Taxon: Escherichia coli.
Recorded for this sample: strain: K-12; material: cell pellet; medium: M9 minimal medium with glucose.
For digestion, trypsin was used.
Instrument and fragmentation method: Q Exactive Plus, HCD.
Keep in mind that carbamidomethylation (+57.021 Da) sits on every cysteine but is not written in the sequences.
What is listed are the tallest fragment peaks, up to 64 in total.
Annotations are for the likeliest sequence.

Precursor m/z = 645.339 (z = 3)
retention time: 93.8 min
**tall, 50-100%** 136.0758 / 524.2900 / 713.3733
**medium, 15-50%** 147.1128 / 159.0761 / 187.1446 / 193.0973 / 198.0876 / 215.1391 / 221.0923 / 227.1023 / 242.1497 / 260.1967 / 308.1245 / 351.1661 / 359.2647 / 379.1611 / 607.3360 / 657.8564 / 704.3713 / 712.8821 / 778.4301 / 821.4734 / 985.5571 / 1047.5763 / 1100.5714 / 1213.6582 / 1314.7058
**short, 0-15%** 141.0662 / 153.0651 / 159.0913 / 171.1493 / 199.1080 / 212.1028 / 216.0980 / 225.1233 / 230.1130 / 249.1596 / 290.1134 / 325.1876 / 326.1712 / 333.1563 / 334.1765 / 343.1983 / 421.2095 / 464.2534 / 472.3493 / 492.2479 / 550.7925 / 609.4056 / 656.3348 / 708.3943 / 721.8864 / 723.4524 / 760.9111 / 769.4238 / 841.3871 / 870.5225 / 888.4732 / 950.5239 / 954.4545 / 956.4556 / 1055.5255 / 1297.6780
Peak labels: immonium Y = 136.08; y12-NH3²⁺ = 713.37; int. GY-CO = 193.10; y9 = 1100.57; a4 = 351.17; y11 = 1314.71; y11²⁺ = 657.86; b3-H2O = 198.09; y2 = 260.20; y1 = 147.11; int. LQ = 242.15; y10 = 1213.66; y12-H2O²⁺ = 712.88; b2 = 159.08; int. SGY = 308.12; int. TL = 215.14; y13²⁺ = 778.43; y3 = 359.26; int. TL-CO = 187.14; int. GY = 221.09; y8 = 985.56; b4 = 379.16; y10²⁺ = 607.34; y6 = 723.45; y5 = 609.41; y4 = 472.35; int. LQT = 343.20; y7 = 870.52; y15²⁺ = 888.47; a5 = 464.25; b2-H2O = 141.07; y13-H2O²⁺ = 769.42; int. GYL = 334.18; y12²⁺ = 721.89; int. LQT-H2O = 325.19; int. SGYL = 421.21; b3 = 216.10; y9²⁺ = 550.79; int. QT = 230.11; int. SGY-H2O = 290.11; b5 = 492.25; int. QT-H2O = 212.10; y11-NH3 = 1297.68
Shortlist: {"ASGYLQTLDDFNHIVLK": 0.99}
Mods: none | Molecular formula: C88H136N22O27 | Theoretical neutral mass: 1932.9945 Da | Cleavages seen: 15 of 16 | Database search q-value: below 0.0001 | Species: Escherichia coli | Order taken from the database: A1-S2